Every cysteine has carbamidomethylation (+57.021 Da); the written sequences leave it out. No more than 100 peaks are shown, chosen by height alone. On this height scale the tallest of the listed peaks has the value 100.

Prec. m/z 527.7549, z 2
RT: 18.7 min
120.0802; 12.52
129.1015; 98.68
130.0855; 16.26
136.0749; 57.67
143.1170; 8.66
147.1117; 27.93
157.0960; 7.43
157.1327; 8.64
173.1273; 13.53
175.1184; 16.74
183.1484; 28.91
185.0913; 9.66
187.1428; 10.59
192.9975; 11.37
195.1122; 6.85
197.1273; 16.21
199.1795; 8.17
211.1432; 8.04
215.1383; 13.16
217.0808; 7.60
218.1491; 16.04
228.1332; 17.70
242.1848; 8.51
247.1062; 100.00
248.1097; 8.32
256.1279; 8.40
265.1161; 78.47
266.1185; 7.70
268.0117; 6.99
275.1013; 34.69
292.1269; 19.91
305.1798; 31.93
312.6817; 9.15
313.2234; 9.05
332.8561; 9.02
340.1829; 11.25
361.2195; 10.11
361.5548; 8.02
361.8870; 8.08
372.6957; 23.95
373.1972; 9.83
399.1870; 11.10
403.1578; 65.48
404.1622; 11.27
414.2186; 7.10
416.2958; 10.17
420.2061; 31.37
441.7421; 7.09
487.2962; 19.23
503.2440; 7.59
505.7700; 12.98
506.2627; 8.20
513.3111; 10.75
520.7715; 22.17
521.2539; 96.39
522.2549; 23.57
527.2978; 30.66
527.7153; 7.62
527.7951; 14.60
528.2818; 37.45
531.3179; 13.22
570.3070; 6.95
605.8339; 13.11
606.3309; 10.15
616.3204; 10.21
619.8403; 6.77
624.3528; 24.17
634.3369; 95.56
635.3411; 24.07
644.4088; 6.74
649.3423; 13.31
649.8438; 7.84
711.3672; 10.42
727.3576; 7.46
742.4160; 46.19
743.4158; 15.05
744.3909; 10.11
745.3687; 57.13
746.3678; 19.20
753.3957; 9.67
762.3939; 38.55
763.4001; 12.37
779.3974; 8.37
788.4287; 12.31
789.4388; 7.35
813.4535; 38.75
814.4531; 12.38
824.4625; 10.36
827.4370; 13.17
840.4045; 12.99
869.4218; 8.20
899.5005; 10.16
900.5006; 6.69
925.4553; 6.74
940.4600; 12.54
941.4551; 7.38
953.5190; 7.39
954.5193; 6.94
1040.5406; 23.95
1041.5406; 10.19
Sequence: EYQLTDSAK [secure, 99%]
Formula: C45H71N11O18
Theoretical neutral mass: 1053.4979 Da
Mass error: -2.5 ppm
Cleavages seen: 8 of 8
Protein: Guanine nucleotide-binding protein subunit alpha (egl-30, G5EGU1)
Position in protein: 146-154
Precursor neutral mass: 1053.495 Da
Ion assignments: y(1) = 147.11 | y(2) = 218.15 | y(3) = 305.18 | y(4) = 420.21 | y(5) = 521.25 | y(6) = 634.34 | y(7) = 762.39 | y(8) = 925.46 | y(1)-H2O = 129.10 | y(1)-NH3 = 130.09 | y(5)-H2O = 503.24 | y(6)-H2O = 616.32 | y(7)-H2O = 744.39 | y(7)-NH3 = 745.37 | y(7)-H2O++ = 372.70 | b(2)-H2O = 275.10 | b(3)-H2O = 403.16 | a(2) = 265.12 | int. LT-CO = 187.14 | int. LT-H2O = 197.13 | int. LT = 215.14 | int. TD = 217.08 | int. YQ = 292.13 | imm Y = 136.07 | a(2) 13C = 266.12 | y(7)-H2O++ 13C = 373.20 | b(3)-H2O 13C = 404.16 | y(5) 13C = 522.25 | y(6) 13C = 635.34 | y(7)-NH3 13C = 746.37 | y(7) 13C = 763.40

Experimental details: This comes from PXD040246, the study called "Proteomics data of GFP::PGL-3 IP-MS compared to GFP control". This one is from Caenorhabditis elegans. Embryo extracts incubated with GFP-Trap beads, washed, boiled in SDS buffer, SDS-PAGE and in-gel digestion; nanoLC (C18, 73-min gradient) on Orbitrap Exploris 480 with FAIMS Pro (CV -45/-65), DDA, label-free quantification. Conditions of this sample: material: embryos; treatment: heat stress (26 °C); extract: GFP-Trap immunoprecipitation. Proteins were digested with trypsin. Run on Orbitrap Exploris 480, fragmented with HCD.